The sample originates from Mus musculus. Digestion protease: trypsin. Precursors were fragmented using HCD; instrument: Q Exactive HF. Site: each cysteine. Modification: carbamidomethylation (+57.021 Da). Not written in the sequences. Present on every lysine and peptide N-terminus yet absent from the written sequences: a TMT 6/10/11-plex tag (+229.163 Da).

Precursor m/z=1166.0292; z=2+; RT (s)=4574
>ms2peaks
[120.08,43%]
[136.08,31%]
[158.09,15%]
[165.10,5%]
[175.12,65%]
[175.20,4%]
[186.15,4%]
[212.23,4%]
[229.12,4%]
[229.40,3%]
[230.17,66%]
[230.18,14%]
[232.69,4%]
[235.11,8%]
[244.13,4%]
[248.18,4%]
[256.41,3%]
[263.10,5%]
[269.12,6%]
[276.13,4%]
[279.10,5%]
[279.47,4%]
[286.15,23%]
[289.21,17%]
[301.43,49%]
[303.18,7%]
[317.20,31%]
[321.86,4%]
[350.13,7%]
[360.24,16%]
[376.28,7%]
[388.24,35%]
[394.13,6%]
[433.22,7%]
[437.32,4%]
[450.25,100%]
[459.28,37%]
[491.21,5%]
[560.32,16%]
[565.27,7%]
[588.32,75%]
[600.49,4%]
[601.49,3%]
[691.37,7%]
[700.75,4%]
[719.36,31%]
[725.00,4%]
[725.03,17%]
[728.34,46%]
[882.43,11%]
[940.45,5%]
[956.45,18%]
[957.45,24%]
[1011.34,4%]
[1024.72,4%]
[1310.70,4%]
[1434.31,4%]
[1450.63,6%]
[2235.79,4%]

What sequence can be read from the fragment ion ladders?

A neutral mass of 2330.044 Da follows from the precursor at m/z 1166.0292 with charge 2+.

y ladder from the C-terminus, baseline water + proton = 19.018:
y1 175.12: +156.10 = R
y2 303.18: +128.06 = Q
y3 450.25: +147.07 = F
y4 565.27: +115.02 = D
y5 728.34: +163.07 = Y
y7 956.45: +228.11 = perhaps D + L/I, or E + V, or M + P (order unknown)
Delta mass, final y ion to intact peptide (MH+): 1374.60 = residues not identified by this step

The b series goes from the N-terminus, and its starting value is a proton (1.007):
b1 317.20: +316.19 = S with the terminal +229.16
b2 388.24: +71.04 = A
b3 459.28: +71.04 = A
b4 588.32: +129.04 = E
b5 719.36: +131.04 = M
b6 882.43: +163.07 = Y

From b 882.43, y 956.45 and the neutral mass: 493.18 = residues not identified by this step

Putting the steps together: SAAEMY[493.18][228.11]YDFQR. This is not a full sequence.

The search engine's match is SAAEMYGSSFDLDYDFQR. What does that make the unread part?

GSSFD weighs 493.181, for the gap of 493.18.
LD weighs 228.111, for the gap of 228.11.
Calculated mass 2330.036 Da; observed 2330.044 Da.

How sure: 99%
Identified fragments: 120.08 = immonium F, 136.08 = immonium Y, 158.09 = y1-17, 175.12 = y1, 229.12 = internal DL, 230.17 = whole tag, 235.11 = internal SF, 263.10 = internal FD, 276.13 = internal FQ, 279.10 = internal DY, 286.15 = y2-17, 289.21 = a1, 303.18 = y2, 317.20 = b1, 350.13 = internal SFD, 360.24 = a2, 388.24 = b2, 394.13 = internal DYD, 433.22 = y3-17, 450.25 = y3, 459.28 = b3, 491.21 = internal FDLD, 560.32 = a4, 565.27 = y4, 588.32 = b4, 691.37 = a5, 719.36 = b5, 728.34 = y5, 882.43 = b6, 956.45 = y7